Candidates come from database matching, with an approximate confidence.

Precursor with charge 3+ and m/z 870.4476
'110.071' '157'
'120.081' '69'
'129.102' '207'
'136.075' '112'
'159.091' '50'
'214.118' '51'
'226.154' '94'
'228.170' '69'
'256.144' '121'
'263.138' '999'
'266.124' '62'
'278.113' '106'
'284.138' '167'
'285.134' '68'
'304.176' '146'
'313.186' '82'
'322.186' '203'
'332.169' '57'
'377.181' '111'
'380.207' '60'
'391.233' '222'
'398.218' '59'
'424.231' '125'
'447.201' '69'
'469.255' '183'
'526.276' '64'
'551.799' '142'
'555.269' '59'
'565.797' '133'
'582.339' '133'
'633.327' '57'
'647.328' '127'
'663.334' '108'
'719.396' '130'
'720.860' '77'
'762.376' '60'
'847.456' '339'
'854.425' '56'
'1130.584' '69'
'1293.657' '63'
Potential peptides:
- AIHFIHQPWYFTTTYNVVKPF (99%)
Modifications: none
Elemental formula: C130H177N29O29
Mass error: -2.2 ppm
Matched intensity: 86%
Bonds covered: 10 of 20
Protein: Retinaldehyde-binding protein 1 (RLBP1, P12271)
Position in protein: 237-257
Species: Homo sapiens
Neutral mass: 2608.321 Da
Residues whose order the peaks leave open: A1-H3, P8-W9, T12-V18, P20-F21
Ion assignments: imm H at 110.071, imm F at 120.081, imm Y at 136.075, imm W at 159.091, internal NV at 214.118, internal KP at 226.154, internal VK at 228.170, internal PW-CO at 256.144, y(2) at 263.138, internal HQ at 266.124, internal YN at 278.113, internal PW at 284.138, internal HF at 285.134, b(3)-H2O at 304.176, internal NVV at 313.186, b(3) at 322.186, internal YNV at 377.181, y(3) at 391.233, internal IHF at 398.218, b(7)^2 at 424.231, internal PWY at 447.201, b(4) at 469.255, y(9)-NH3^2 at 526.276, b(9)^2 at 565.797, b(5) at 582.339, b(10)^2 at 647.328, b(6) at 719.396, b(11)^2 at 720.860, b(12)-H2O^2 at 762.376, b(7) at 847.456, b(9) at 1130.584, b(10) at 1293.657

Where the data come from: Sampled organism(s): Homo sapiens. Peptides were fragmented with HCD.